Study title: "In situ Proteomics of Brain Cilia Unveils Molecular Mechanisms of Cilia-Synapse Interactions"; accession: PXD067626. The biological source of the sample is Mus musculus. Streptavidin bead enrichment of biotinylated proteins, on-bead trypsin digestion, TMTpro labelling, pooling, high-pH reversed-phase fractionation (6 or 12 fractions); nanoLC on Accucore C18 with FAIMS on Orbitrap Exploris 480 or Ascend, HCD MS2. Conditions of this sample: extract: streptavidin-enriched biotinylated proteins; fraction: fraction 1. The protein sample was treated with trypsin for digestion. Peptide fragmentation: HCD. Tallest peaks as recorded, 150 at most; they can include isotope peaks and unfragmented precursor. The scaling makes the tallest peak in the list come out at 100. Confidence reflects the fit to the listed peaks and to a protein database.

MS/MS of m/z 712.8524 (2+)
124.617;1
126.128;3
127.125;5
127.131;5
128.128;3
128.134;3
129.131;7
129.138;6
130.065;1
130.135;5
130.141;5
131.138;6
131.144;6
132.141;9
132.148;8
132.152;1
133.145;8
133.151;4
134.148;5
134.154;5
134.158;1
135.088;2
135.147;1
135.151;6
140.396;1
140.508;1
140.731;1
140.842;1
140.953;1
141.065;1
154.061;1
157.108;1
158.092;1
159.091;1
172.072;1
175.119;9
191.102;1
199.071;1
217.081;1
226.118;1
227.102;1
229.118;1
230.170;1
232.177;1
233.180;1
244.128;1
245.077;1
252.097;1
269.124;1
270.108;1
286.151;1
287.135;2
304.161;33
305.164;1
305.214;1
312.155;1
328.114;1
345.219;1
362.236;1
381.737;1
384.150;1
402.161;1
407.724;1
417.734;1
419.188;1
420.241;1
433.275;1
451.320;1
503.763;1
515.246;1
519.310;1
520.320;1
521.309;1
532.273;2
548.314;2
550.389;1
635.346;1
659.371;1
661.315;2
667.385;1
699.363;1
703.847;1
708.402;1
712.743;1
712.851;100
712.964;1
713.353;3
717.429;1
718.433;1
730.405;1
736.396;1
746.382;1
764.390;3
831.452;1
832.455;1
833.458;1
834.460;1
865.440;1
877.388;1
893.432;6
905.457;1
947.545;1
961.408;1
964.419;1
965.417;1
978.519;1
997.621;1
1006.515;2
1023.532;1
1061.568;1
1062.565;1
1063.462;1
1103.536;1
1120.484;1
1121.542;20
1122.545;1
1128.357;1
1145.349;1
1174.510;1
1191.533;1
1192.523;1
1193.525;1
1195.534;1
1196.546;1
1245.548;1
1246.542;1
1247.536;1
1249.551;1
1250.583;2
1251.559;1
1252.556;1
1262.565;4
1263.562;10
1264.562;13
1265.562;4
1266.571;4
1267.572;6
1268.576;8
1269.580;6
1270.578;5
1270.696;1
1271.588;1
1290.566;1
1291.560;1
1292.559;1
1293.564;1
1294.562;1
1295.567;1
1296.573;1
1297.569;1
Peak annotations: 126.128 is reporter ion, 127.125 is reporter ion, 127.131 is reporter ion, 128.128 is reporter ion, 128.134 is reporter ion, 129.131 is reporter ion, 129.138 is reporter ion, 130.135 is reporter ion, 130.141 is reporter ion, 131.138 is reporter ion, 131.144 is reporter ion, 132.141 is reporter ion, 132.148 is reporter ion, 132.152 is reporter ion, 133.145 is reporter ion, 133.151 is reporter ion, 134.148 is reporter ion, 134.154 is reporter ion, 134.158 is reporter ion, 135.147 is reporter ion, 135.151 is reporter ion, 157.108 is y1-18, 158.092 is y1-17, 159.091 is Imm-W, 175.119 is y1, 199.071 is int(SE-18), 217.081 is int(SE), 229.118 is int(LD), 245.077 is int(DE), 286.151 is y2-18, 287.135 is y2-17, 304.161 is y2, 305.164 is y2 isotope, 305.214 is intact tag, 362.236 is b1, 402.161 is y3-17, 419.188 is y3, 515.246 is y4-17, 520.320 is a2, 532.273 is y4, 548.314 is b2, 635.346 is b3, 661.315 is y5, 703.847 is p-18^2, 712.851 is p^2, 713.353 is p^2 isotope, 736.396 is a4, 746.382 is b4-18, 764.390 is b4, 865.440 is a5, 877.388 is y7, 893.432 is b5, 978.519 is a6, 1006.515 is b6, 1063.462 is y8, 1103.536 is b7-18, 1121.542 is b7, 1122.545 is b7 isotope, 1250.583 is b8
Candidates:
* [TMTpro]-GWSEELDER - 99%
PTMs: a TMTpro tag on the N-terminus
Molecular formula: C55[13C]7H94N14[15N]2O22
Precursor mass error: -0.1 ppm
Intensity explained: 75%
Organism: Mus musculus
Precursor neutral mass: 1423.690 Da